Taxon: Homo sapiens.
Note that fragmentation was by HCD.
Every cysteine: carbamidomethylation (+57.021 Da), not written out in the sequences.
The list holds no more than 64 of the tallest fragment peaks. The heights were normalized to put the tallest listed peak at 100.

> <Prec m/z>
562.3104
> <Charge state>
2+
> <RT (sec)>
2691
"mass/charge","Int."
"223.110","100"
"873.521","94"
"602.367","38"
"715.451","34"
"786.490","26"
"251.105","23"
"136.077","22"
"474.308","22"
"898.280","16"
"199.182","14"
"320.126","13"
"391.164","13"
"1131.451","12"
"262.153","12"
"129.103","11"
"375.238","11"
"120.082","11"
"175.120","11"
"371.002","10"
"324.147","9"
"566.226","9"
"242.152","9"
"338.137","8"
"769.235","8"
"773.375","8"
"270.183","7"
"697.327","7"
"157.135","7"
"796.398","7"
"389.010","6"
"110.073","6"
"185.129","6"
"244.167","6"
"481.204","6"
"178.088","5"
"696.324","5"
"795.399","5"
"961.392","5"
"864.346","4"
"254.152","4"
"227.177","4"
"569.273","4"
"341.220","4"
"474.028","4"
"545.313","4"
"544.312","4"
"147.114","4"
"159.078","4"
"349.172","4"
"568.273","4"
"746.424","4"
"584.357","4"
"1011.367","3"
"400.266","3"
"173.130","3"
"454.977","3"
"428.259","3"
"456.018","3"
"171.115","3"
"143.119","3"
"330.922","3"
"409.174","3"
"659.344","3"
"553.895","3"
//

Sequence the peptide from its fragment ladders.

Converting the precursor at m/z 562.3104 (2+) to neutral mass gives 1122.606 Da.

The y ions, taken from the C-terminus, build up from water plus a proton (19.018):
y1 175.120: +156.102 = R
y2 262.153: +87.033 = S
y3 375.238: +113.085 = L/I
y4 474.308: +99.070 = V
y5 602.367: +128.059 = Q
y6 715.451: +113.084 = L/I
y7 786.490: +71.039 = A
y8 873.521: +87.031 = S
Gap between the last y ion and the whole peptide (MH+): 250.09 = a gap (could be S + Y, in either order)

b series | from N-terminus | start H+ (1.007):
b2 251.105: +250.098 = a gap (could be S + Y, in either order)
b3 338.137: +87.032 = S
b4 409.174: +71.037 = A

Partial sequence: [250.098]SALQVLSR. L = Leu or Ile.

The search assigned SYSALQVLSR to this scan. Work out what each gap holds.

250.098 = SY (calculated 250.095)
Whole peptide: calculated 1122.603 Da, measured 1122.606.

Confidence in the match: 0.99
Matched peaks:
y1+	175.120
y2+	262.153
y3+	375.238
y4+	474.308
y5+	602.367
y6+	715.451
y7+	786.490
y8+	873.521
b2+	251.105
b3+	338.137
b4+	409.174
y5-H2O+	584.357
y8-H2O++	428.259
b3-H2O+	320.126
b4-H2O+	391.164
a2+	223.110
internal-AL-CO	157.135
internal-SA	159.078
internal-AL	185.129
internal-LQ	242.152
internal-LQV	341.220
imm(Y)	136.077